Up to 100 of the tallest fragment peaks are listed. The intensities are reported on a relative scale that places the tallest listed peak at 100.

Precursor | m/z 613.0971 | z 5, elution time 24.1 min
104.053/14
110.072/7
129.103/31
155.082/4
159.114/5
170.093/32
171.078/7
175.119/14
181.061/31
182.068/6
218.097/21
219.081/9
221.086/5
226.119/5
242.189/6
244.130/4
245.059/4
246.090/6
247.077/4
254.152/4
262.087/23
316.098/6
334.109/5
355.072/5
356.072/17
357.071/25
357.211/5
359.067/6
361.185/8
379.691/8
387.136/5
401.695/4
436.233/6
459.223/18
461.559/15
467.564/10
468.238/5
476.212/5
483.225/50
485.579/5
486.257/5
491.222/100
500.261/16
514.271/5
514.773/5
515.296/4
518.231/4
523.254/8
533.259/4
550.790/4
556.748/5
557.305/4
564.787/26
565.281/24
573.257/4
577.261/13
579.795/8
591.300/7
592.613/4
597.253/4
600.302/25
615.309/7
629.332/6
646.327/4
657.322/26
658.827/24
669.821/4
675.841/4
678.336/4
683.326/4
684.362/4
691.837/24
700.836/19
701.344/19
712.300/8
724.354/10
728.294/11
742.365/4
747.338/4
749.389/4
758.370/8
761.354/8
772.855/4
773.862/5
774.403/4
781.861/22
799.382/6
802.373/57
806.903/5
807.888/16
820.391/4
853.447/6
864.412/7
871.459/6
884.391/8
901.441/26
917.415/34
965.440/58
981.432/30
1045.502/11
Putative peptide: HRTPHEIQEANSVDMSALKDPQTDADR
ID confidence: secure, 99%
PTMs: none
Mass error: +5.6 ppm
Cleavages seen: 20 of 26
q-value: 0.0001
Source protein: Cytochrome b-c1 complex subunit Rieske, mitochondrial (RIP1, P08067)
Stretches of unproven order: H1-H5, P21-Q22, A25-D26
Labelled peaks: 802.373 y7, 917.415 y8, 564.787 b9(2+), 657.322 b11(2+), 600.302 b10(2+), 658.827 y12(2+), 691.837 b12-H2O(2+), 781.861 y14(2+), 701.344 b12(2+) M+1, 700.836 b12(2+), 807.888 b14(2+), 500.261 b8(2+), 104.053 imm(M), 175.119 y1, 577.261 y5, 1045.502 y9, 467.564 b12(3+), 724.354 y13(2+), 379.691 b6(2+), 579.795 y10(2+), 758.370 b6, 361.185 y3, 523.254 y9(2+), 864.412 b15-H2O(2+), 110.072 imm(H), 591.300 b10-H2O(2+), 615.309 y11(2+), 871.459 b7, 436.233 b7(2+), 316.098 int. DMS-H2O, 629.332 b5, 853.447 b7-H2O, 799.382 b14-NH3(2+), 476.212 y4, 334.109 int. DMS, 772.855 y14-H2O(2+), 401.695 y7(2+)

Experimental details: Sample: Saccharomyces cerevisiae. Experimental condition: material: mitochondria; genotype: wild type; method: Orbitrap Exploris 480, DDA positive mode. The protein sample was treated with trypsin for digestion. The method of fragmentation was HCD.